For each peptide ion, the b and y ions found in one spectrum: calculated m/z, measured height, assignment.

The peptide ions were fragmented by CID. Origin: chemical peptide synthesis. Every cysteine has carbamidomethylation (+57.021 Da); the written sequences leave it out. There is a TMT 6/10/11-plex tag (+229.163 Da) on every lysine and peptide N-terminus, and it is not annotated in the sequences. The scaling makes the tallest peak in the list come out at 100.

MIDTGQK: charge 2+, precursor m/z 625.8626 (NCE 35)
361.211 20 b1
376.276 13 y1
474.295 16 b2
504.334 5 y2
561.356 65 y3
589.322 100 b3
662.403 97 y4
690.369 7 b4
747.391 4 b5
777.430 28 y5
875.449 8 b6
890.514 26 y6

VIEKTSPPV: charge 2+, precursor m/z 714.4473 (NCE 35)
215.139 8 y2
312.192 52 y3
329.239 10 b1
399.224 2 y4
442.323 7 b2
464.815 13 b4^2
493.790 5 y7^2
515.339 21 b5^2
550.332 6 y8^2
558.855 100 b6^2
571.365 15 b3
607.381 10 b7^2
655.908 9 b8^2
857.529 12 y6
928.623 5 b4
986.572 10 y7
1029.671 10 b5
1099.656 22 y8
1116.703 75 b6

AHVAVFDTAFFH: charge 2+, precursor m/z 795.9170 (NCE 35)
301.207 9 b1
303.145 31 y2
427.758 6 b6^2
438.266 20 b2
450.214 19 y3
485.271 23 b7^2
521.251 10 y4
535.795 44 b8^2
537.335 27 b3
571.314 71 b9^2
577.287 4 y10^2
608.372 31 b4
622.298 56 y5
644.848 41 b10^2
645.817 20 y11^2
707.440 59 b5
718.382 23 b11^2
737.325 11 y6
854.509 23 b6
884.394 20 y7
969.536 99 b7
983.462 10 y8
1054.499 23 y9
1070.583 11 b8
1141.620 39 b9
1153.568 9 y10
1288.689 80 b10
1290.627 14 y11
1435.757 100 b11

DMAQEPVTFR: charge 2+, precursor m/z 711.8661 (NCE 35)
322.187 3 y2
345.197 28 b1
423.235 3 y3
476.238 17 b2
547.275 20 b3
619.356 95 y5
675.333 35 b4
748.399 8 y6
804.376 100 b5
876.457 12 y7
901.429 5 b6
947.495 21 y8
1000.497 19 b7
1078.535 28 y9
1101.545 7 b8
1248.613 5 b9